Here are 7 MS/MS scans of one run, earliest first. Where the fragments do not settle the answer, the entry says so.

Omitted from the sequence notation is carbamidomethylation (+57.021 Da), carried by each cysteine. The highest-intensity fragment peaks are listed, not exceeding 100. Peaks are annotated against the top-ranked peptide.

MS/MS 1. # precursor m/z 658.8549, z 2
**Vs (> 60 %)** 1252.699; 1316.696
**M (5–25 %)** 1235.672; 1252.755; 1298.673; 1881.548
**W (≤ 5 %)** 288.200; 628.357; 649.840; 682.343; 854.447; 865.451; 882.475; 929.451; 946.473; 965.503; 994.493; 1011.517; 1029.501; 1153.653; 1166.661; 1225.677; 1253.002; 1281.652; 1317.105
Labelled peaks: 288.200 [y2] | 649.840 [precursor-18^2+] | 882.475 [y7-64] | 929.451 [y7-17] | 946.473 [y7] | 965.503 [b8-64] | 1011.517 [y8-64] | 1029.501 [b8] | 1316.696 [precursor]
Peptide: KIEPM(ox)REELR
Probability: 60%

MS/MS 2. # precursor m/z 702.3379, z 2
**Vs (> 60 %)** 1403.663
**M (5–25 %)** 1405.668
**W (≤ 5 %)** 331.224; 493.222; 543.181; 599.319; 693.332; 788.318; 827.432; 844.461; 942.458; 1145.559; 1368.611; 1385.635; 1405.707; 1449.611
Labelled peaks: 331.224 [y2] | 543.181 [b5-17] | 599.319 [y5-17] | 693.332 [precursor-18^2+] | 788.318 [b7] | 827.432 [y7-17] | 844.461 [y7] | 942.458 [y8-17] | 1145.559 [y9] | 1403.663 [precursor]
Peptide: SGNWDEVGIDRR
Probability: 90%
Mods: none; Calculated mass: 1402.6589 Da; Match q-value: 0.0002

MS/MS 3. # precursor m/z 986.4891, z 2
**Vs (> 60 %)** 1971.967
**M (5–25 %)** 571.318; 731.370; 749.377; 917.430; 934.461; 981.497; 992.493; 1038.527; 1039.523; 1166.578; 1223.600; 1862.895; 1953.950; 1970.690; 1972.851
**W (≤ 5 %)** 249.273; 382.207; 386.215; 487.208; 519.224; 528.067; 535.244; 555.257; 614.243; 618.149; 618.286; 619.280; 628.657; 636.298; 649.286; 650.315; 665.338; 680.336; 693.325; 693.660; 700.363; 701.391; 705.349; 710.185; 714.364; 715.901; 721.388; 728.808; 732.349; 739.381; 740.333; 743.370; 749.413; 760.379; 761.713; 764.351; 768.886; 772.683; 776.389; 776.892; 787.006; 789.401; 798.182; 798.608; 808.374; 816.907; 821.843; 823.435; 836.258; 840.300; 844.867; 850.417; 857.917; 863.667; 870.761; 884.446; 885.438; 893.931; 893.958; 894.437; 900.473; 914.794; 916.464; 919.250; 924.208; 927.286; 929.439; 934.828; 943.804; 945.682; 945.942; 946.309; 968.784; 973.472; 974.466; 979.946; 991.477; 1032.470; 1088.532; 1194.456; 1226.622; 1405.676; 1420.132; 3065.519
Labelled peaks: 535.244 [b5] | 571.318 [y5] | 618.286 [b6-18] | 636.298 [b6] | 700.363 [y6] | 721.388 [a7] | 731.370 [b7-18] | 732.349 [b7-17] | 749.377 [b7] | 776.389 [y15^2+] | 776.892 [y15^2+ iso1] | 857.917 [y16^2+] | 884.446 [y8] | 917.430 [b9-17] | 934.461 [b9] | 973.472 [b10-18] | 974.466 [b10-17] | 981.497 [y9] | 991.477 [b10] | 1038.527 [y10] | 1088.532 [b11] | 1166.578 [y11] | 1223.600 [y12] | 1971.967 [precursor]
Peptide: VSAYNTIGQGPPSEPVEAR
Probability: 99%
Mods: none; Calculated mass: 1970.9698 Da; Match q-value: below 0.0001

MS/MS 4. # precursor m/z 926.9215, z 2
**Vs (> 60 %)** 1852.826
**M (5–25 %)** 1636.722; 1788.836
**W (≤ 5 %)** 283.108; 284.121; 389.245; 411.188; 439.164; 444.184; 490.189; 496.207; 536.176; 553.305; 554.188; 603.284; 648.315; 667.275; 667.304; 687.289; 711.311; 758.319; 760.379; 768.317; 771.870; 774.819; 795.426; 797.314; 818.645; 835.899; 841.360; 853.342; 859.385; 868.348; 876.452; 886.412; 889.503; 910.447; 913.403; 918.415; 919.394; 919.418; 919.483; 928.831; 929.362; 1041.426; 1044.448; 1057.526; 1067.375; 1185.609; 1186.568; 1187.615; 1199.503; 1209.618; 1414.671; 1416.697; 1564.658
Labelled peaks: 283.108 [a2] | 439.164 [b3] | 490.189 [b4-64] | 536.176 [b4-18] | 553.305 [y4] | 554.188 [b4] | 667.275 [b5] | 771.870 [y12^2+] | 795.426 [y6] | 910.447 [y7] | 918.415 [precursor-17^2+] | 1057.526 [y8] | 1186.568 [y9] | 1414.671 [y11] | 1852.826 [precursor]
Peptide: M(ox)YQDIEFDLESYKR
Probability: 90%
Mods: oxidation on M1; Calculated mass: 1851.8349 Da; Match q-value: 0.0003

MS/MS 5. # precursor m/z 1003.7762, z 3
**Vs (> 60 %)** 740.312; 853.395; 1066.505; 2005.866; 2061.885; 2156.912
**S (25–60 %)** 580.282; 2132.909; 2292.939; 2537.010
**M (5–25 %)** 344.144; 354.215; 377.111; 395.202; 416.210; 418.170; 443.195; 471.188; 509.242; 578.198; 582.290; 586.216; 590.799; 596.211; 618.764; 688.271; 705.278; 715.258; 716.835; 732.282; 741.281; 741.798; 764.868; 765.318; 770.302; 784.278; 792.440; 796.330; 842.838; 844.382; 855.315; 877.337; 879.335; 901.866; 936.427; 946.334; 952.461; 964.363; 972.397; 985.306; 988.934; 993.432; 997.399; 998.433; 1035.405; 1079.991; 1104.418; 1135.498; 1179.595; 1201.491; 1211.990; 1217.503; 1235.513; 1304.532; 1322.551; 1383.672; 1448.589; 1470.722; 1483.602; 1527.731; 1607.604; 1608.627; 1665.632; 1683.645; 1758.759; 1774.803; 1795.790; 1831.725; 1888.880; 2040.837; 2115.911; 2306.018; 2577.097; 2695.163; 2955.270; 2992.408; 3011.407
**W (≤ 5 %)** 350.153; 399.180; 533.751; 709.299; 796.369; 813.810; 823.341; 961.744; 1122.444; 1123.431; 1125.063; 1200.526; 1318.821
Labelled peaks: 395.202 [y3] | 399.180 [b4-17] | 416.210 [b4] | 509.242 [y4] | 533.751 [y9^2+] | 580.282 [y5] | 688.271 [b6-17] | 705.278 [b6] | 740.312 [y6] | 844.382 [y15^2+] | 853.395 [y7] | 877.337 [b8] | 952.461 [y8] | 964.363 [b9] | 1035.405 [b10] | 1066.505 [y9] | 1104.418 [b11-18] | 1122.444 [b11] | 1179.595 [y10] | 1217.503 [b12-18] | 1235.513 [b12] | 1304.532 [b13-18] | 1322.551 [b13] | 1383.672 [y12] | 1470.722 [y13] | 1527.731 [y14] | 1608.627 [b16-18] | 1665.632 [b17-18] | 1683.645 [b17] | 1774.803 [y16] | 2040.837 [b20-17] | 2156.912 [b21] | 2577.097 [y24-17] | 2695.163 [y25]
Peptide: QSVTCEGDSASLSCGSGFINVLCANYGR
Probability: 99%
Mods: only the fixed ones; Calculated mass: 3008.3063 Da; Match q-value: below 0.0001

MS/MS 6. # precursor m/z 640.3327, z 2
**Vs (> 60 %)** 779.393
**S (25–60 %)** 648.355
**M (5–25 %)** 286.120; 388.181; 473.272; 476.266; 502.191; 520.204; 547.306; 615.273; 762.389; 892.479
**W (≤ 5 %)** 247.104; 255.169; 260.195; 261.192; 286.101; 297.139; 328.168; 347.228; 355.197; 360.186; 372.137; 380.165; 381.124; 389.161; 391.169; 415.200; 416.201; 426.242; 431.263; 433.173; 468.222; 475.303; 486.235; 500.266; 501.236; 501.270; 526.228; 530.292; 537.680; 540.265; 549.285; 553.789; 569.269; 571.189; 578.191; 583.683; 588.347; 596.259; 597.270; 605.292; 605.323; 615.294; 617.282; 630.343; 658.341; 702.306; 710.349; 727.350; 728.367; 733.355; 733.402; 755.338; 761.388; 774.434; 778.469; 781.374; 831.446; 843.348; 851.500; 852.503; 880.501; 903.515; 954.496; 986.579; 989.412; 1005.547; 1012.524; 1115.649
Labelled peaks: 247.104 [a2] | 260.195 [y2] | 347.228 [y3] | 360.186 [a3] | 388.181 [b3] | 433.173 [int. MTAE] | 473.272 [a4] | 476.266 [y4] | 501.270 [b4] | 547.306 [y5] | 630.343 [y6-18] | 648.355 [y6] | 733.355 [b6] | 761.388 [y7-18] | 779.393 [y7] | 892.479 [y8] | 1005.547 [y9]
Peptide: (pyro)-QYLIMTAESIK
Probability: 99%
Mods: cyclisation to pyroglutamate on the N-terminus; Calculated mass: 1278.6530 Da; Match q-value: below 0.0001

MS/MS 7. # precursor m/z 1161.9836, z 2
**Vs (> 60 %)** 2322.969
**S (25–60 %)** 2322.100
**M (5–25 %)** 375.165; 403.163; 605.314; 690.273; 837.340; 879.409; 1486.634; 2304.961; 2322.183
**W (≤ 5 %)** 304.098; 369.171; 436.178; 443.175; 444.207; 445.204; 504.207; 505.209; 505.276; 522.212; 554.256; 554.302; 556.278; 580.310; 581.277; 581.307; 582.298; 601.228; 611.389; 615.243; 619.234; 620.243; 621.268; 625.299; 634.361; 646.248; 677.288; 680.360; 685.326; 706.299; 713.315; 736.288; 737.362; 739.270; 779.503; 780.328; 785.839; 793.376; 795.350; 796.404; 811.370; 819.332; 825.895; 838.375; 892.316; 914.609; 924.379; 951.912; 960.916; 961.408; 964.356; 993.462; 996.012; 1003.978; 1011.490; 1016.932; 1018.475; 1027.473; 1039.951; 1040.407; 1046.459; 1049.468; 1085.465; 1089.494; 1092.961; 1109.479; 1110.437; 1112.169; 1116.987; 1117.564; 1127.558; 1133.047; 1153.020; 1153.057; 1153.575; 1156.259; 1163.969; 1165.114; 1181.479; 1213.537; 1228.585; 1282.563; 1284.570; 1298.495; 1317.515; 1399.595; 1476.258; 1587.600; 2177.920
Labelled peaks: 304.098 [b3] | 375.165 [a4] | 403.163 [b4] | 504.207 [b5] | 601.228 [b6-18] | 605.314 [y5] | 619.234 [b6] | 690.273 [b7] | 793.376 [y7] | 819.332 [b8-18] | 837.340 [b8] | 924.379 [b9] | 951.912 [y18-18^2+] | 960.916 [y18^2+] | 1027.473 [y9] | 1110.437 [b11] | 1181.479 [b12] | 1213.537 [y11] | 1284.570 [y12] | 1399.595 [y13] | 1486.634 [y14] | 1587.600 [b16] | 2322.969 [precursor]
Peptide: DMGVTDAFSDAADFSGMTEEVK
Probability: 99%
Mods: none; Calculated mass: 2321.9668 Da; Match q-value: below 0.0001

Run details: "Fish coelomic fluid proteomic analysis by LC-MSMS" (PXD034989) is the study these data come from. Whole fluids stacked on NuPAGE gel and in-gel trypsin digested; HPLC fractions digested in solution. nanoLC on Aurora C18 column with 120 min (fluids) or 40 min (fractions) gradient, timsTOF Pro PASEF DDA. Digested with trypsin. The mass spectrometer was timsTOF Pro.